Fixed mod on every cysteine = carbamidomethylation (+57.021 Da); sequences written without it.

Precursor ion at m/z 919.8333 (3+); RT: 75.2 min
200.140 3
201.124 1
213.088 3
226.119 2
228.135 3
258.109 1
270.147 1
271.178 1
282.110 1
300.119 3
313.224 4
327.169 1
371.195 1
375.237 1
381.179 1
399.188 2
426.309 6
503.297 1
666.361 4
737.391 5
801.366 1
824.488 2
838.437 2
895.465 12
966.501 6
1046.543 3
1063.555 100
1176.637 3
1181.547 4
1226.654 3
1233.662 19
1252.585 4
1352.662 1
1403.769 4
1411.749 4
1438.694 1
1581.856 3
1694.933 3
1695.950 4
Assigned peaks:
375.237 → y3 +SLR
503.297 → y4 +Q
666.361 → y5 +Y
737.391 → y6 +A
838.437 → y7 +T
895.465 → y8 +G
966.501 → y9 +A
1063.555 → y10 +P
1176.637 → y11 +I
1233.662 → y12 +G
1403.769 → y14 +GI
313.224 → b3 +LAK
426.309 → b4 +L
824.488 → b8
1226.654 → b12
1411.749 → b15 +GAG
1581.856 → b17 +IG
1694.933 → b18 +I
271.178 → y2-NH3
1046.543 → y10-NH3
200.140 → internal AK
201.124 → internal VT
213.088 → internal PD
226.119 → internal PAG
228.135 → internal GIG
258.109 → internal AEG
282.110 → internal PDS-H2O
300.119 → internal PDS
327.169 → internal PAGT
399.188 → internal PDSV
1695.950 → b18 13C
Peptide call: LAKLPDSVTTAEGAGIGIPAGTAYQSLR
Confidence: 0.99
Modified residues: none; Chemical formula: C121H201N33O40; Intensity explained: 93%; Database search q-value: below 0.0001

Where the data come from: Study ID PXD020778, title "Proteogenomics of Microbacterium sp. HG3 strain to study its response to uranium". The origin of the sample is Microbacterium sp. Experimental condition: strain: HG3. Enzymatic digestion was performed using trypsin. Instrument used: Q Exactive HF.